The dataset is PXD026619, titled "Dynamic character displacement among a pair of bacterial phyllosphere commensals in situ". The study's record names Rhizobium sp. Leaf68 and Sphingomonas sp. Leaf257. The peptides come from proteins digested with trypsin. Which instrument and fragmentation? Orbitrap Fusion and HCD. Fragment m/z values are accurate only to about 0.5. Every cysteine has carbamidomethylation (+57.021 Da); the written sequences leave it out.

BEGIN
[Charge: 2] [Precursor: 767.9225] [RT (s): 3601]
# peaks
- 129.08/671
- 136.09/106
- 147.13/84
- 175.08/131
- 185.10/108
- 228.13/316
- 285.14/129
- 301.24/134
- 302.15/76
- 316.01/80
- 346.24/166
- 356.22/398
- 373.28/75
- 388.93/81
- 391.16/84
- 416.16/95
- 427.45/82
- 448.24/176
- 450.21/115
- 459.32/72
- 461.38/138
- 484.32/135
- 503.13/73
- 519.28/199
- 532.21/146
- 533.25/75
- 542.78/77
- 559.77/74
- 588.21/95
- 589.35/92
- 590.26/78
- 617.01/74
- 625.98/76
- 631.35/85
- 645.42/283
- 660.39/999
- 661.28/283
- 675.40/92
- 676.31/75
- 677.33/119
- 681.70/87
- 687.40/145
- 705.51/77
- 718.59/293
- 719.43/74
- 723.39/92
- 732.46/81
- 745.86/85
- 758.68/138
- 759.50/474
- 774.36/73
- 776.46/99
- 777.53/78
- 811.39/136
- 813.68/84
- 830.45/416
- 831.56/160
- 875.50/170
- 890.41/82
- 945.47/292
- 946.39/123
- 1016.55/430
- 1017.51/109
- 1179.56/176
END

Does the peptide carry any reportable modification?
No, none to report.

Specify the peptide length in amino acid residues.
The peptide is 13 residues long.

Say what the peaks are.
175.08 [y1+ +R] | 450.21 [y3+ +FQ] | 660.39 [y5+ +PL] | 830.45 [y7+ +AV] | 945.47 [y8+ +D] | 1016.55 [y9+ +A] | 1179.56 [y10+ +Y] | 718.59 [y12++ +KQ] | 228.13 [b2+ +VK] | 356.22 [b3+ +Q] | 519.28 [b4+ +Y] | 705.51 [b6+ +AD] | 776.46 [b7+ +A] | 388.93 [b7++] | 875.50 [b8+ +V] | 617.01 [b11++ +PLF] | 285.14 [y2-H2O+] | 687.40 [b6-H2O+] | 677.33 [a6+] | 136.09 [immonium Y] | 661.28 [y5+ 13C] | 831.56 [y7+ 13C] | 946.39 [y8+ 13C] | 1017.51 [y9+ 13C]

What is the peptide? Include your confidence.
1. VKQYADAVPLFQR | confident, 99%

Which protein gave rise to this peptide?
Ribonuclease E (rne, A0ABU5LQ99, Sphingomonas sanguinis), residues 331 to 343 (other genes whose proteins hold it: 1).